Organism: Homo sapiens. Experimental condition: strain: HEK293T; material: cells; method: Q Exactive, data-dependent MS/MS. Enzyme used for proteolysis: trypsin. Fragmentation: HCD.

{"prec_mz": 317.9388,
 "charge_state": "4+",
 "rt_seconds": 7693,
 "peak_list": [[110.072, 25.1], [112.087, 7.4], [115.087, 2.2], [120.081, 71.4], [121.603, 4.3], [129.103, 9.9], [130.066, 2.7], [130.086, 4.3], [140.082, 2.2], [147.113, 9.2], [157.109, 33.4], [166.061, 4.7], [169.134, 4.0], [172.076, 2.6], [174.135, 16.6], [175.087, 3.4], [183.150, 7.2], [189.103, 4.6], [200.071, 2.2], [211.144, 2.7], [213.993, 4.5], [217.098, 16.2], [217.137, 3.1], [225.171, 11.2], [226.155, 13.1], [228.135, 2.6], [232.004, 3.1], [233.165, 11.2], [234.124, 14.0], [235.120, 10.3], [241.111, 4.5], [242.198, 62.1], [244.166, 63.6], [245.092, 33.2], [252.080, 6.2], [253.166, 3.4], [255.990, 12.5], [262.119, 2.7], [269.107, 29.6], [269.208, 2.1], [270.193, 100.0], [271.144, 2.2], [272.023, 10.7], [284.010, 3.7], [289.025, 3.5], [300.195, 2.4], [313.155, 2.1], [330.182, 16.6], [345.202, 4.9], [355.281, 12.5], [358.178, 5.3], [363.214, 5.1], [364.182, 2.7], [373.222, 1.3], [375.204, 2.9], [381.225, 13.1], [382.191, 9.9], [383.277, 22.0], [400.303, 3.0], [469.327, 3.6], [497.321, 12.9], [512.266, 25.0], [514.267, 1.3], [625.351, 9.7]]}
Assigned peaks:
* 147.11 = y1 +K
* 244.17 = y2 +P
* 381.23 = y3 +H
* 512.27 = y4 +M
* 625.35 = y5 +L
* 270.19 = b2 +RI
* 383.28 = b3 +L
* 497.32 = b4 +N
* 129.10 = y1-H2O
* 130.09 = y1-NH3
* 226.16 = y2-H2O
* 363.21 = y3-H2O
* 253.17 = b2-NH3
* 242.20 = a2
* 355.28 = a3
* 469.33 = a4
* 228.14 = internal-LN
* 234.12 = internal-NF-CO
* 235.12 = internal-HP
* 241.11 = internal-MH-CO
* 262.12 = internal-NF
* 269.11 = internal-MH
* 375.20 = internal-LNF
* 382.19 = internal-LMH
* 110.07 = imm(H)
* 112.09 = imm(R-NH3)
* 120.08 = imm(F)
Candidate peptides: {"RILNFLMHPK": "99%"}
Calculated monoisotopic mass: 1267.7223 Da
Mass error: +3.0 ppm
Intensity explained: 68%
Taxon: Homo sapiens
Measured neutral mass: 1267.726 Da
Residues whose order the peaks leave open: R1-I2